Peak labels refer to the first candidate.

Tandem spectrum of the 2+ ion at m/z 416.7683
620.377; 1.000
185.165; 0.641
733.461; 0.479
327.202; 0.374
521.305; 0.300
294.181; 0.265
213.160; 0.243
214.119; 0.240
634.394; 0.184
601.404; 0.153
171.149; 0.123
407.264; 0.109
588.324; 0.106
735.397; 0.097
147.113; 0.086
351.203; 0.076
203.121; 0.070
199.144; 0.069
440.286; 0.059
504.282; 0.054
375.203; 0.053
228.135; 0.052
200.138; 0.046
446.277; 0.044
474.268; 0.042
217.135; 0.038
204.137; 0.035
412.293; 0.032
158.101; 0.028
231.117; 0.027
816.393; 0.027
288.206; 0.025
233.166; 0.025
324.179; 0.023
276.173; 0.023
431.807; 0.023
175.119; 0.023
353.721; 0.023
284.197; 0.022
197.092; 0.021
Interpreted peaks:
m/z 147.113: y1
m/z 294.181: y2
m/z 407.264: y3
m/z 521.305: y4
m/z 620.377: y5
m/z 733.461: y6
m/z 213.160: b2
m/z 276.173: y2-H2O
m/z 504.282: y4-NH3
m/z 185.165: a2
m/z 200.138: int NL-CO
m/z 214.119: int VN
m/z 228.135: int NL
m/z 327.202: int LVN
m/z 375.203: int NLF
m/z 440.286: int LVNL
m/z 474.268: int VNLF
Best hit: VLVNLFK (confident, 99%)
Chemical formula: C41H69N9O9; Calculated monoisotopic mass: 831.5218 Da; Bond coverage: 6 of 6; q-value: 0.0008

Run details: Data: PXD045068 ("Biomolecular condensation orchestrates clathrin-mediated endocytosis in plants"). The sample was taken from Arabidopsis thaliana. Experimental condition: strain: PSB-D; material: cell suspension culture. The sample was digested using trypsin. Spectrometer: Q Exactive.